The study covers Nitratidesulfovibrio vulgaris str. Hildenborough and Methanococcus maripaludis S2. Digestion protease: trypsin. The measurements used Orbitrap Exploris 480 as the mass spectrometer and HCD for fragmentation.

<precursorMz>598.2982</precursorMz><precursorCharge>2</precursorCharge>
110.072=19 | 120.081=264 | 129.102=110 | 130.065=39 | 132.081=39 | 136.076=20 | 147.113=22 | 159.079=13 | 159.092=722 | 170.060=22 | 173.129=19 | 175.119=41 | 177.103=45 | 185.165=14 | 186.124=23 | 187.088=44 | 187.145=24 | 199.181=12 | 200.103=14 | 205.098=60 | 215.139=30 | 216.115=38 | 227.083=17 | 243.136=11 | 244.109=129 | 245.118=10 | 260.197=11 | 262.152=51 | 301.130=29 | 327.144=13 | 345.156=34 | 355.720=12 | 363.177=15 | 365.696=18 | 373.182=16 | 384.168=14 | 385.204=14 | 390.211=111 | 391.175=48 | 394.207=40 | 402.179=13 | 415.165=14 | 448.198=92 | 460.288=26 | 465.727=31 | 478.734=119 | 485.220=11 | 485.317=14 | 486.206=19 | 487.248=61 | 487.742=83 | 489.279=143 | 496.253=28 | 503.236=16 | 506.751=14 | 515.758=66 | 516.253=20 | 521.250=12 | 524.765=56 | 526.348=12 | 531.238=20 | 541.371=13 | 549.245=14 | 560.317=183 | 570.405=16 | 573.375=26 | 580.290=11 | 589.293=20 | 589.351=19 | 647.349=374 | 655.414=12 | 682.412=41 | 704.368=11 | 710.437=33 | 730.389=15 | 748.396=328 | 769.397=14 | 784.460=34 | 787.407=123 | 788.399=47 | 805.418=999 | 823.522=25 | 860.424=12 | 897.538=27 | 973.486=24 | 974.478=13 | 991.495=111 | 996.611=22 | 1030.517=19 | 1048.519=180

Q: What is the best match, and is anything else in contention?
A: FGWGTSAVQSR
Confidence in the match: 99%

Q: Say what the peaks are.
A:
| m/z | ion |
|---|---|
| 120.081 | imm F |
| 159.079 | GT internal |
| 159.092 | imm W |
| 175.119 | y(1) |
| 177.103 | a(2) |
| 187.088 | b(2)-H2O |
| 205.098 | b(2) |
| 216.115 | GW-CO internal |
| 244.109 | GW internal |
| 262.152 | y(2) |
| 301.130 | GWG internal |
| 327.144 | WGT-H2O internal |
| 345.156 | WGT internal |
| 365.696 | y(7)-H2O++ |
| 373.182 | y(3)-NH3 |
| 390.211 | y(3) |
| 391.175 | b(3) |
| 394.207 | y(8)-H2O++ |
| 402.179 | GWGT internal |
| 448.198 | b(4) |
| 487.248 | y(9)-H2O++ |
| 487.742 | y(9)-NH3++ |
| 489.279 | y(4) |
| 496.253 | y(9)++ |
| 515.758 | y(10)-H2O++ |
| 516.253 | y(10)-NH3++ |
| 521.250 | a(5) |
| 524.765 | y(10)++ |
| 531.238 | b(5)-H2O |
| 549.245 | b(5) |
| 560.317 | y(5) |
| 589.293 | prec-H2O++ |
| 647.349 | y(6) |
| 730.389 | y(7)-H2O |
| 748.396 | y(7) |
| 787.407 | y(8)-H2O |
| 788.399 | y(8)-NH3 |
| 805.418 | y(8) |
| 973.486 | y(9)-H2O |
| 974.478 | y(9)-NH3 |
| 991.495 | y(9) |
| 1030.517 | y(10)-H2O |
| 1048.519 | y(10) |
Another precursor seems to contribute: QAVIENPALLK (2+, m/z 598.36): y(1) 147.113, b(2) 200.103, y(2) 260.197, y(5) 541.371, y(6) 655.414, y(7) 784.460, y(8) 897.538, y(9) 996.611